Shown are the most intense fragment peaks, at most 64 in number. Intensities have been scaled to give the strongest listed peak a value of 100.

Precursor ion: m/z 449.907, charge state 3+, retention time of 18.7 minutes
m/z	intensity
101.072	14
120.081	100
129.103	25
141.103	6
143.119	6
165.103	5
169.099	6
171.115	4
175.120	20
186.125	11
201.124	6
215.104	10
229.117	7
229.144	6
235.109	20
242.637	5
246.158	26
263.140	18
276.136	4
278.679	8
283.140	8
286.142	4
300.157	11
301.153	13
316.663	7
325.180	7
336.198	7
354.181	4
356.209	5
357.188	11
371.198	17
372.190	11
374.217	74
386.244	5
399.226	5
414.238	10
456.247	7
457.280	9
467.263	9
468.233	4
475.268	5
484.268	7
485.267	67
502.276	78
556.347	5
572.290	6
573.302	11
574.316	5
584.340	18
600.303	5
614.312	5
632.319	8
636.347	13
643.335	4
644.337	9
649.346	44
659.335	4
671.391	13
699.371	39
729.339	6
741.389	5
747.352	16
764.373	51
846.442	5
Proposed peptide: GKDLAVDFQQAR (prob. 99%)
Mods: none; Molecular formula: C58H94N18O19; Backbone bonds with an ion: 9 of 11; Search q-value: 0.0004; Measured neutral mass: 1346.699 Da; Cleavage: one end was not made by the enzyme; Stretches of unproven order: G1-K2, A5-V6
Peak labels: y1 (175.120); y2 (246.158); y3 (374.217); y4 (502.276); y5 (649.346); y5++ (325.180); y6 (764.373); b2 (186.125); b3 (301.153); b4 (414.238); b6 (584.340); b7 (699.371); b8 (846.442); y3-H2O (356.209); y3-NH3 (357.188); y4-H2O (484.268); y5-NH3 (632.319); y5-NH3++ (316.663); y6-NH3 (747.352); b2-NH3 (169.099); b3-H2O (283.140); b5-H2O (467.263); a4 (386.244); a6 (556.347); internal AV-CO (143.119); internal AV (171.115); internal VD (215.104); internal FQ (276.136); internal AVD (286.142); internal DLA (300.157); internal DLAV (399.226); Q immonium (101.072); F immonium (120.081)

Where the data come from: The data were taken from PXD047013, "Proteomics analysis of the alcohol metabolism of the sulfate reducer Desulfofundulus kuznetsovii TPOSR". Biological source: Desulfofundulus sp. TPOSR. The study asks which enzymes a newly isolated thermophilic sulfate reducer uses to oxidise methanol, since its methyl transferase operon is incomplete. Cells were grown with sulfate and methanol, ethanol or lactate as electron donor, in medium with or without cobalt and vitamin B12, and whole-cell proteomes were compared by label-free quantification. Sample details: strain: TPOSR (DSM 110707); genome: GCF_011393055.1; material: cells; treatment: methanol (20 mM) as electron donor; time: mid-exponential phase. Proteolysis was carried out with trypsin. Which instrument and fragmentation? Orbitrap Exploris 480 and HCD.